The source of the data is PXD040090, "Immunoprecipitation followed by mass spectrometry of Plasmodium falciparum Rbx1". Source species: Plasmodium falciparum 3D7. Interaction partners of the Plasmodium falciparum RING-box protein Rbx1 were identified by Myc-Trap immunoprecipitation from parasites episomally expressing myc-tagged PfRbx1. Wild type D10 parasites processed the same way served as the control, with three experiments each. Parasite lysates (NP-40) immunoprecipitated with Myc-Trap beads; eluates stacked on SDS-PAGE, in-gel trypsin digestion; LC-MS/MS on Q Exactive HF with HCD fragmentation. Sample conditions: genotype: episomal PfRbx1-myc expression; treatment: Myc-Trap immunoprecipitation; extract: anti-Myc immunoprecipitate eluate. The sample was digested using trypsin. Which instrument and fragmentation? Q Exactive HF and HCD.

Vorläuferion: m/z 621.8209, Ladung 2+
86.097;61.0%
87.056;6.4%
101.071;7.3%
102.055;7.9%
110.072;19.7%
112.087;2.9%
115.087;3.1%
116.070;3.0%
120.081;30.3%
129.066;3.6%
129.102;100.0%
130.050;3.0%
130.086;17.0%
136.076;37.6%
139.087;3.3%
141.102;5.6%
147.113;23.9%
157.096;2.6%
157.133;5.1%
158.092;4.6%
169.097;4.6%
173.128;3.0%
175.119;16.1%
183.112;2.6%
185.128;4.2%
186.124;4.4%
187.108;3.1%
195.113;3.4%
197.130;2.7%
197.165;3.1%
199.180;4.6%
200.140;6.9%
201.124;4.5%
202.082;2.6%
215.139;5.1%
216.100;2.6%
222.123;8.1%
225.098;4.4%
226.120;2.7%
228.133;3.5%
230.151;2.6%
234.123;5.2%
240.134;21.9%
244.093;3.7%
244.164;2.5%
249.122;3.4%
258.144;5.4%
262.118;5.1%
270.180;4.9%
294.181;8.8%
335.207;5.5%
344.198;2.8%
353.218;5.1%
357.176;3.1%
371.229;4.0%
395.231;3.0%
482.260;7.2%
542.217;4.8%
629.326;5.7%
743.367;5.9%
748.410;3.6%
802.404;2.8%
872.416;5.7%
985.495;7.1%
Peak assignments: y1+ = 147.113, y2+ = 294.181, y3+ = 395.231, y4+ = 482.260, y5+ = 629.326, y6+ = 743.367, y7+ = 872.416, y8+ = 985.495, b2+ = 258.144, b3+ = 371.229, y1-H2O+ = 129.102, y1-NH3+ = 130.086, b2-H2O+ = 240.134, b3-H2O+ = 353.218, a1+ = 102.055, a2+ = 230.151, internal-LEN = 357.176, immonium L/I = 86.097, immonium N = 87.056, immonium F = 120.081
Leading candidate: EKLENFSTFK
Reliability: 0.99
Modifications: none | Molecular formula: C57H87N13O18 | Mass error: -1.6 ppm | Intensity explained: 58% | From protein: DNA-directed RNA polymerases I, II, and III subunit RPABC1, putative (PF3D7_1364800, Q8ID59) | Residues: 30-39 | Taxon: Plasmodium falciparum | Precursor neutral mass: 1241.627 Da | Residues the ladder does not order: E1-K2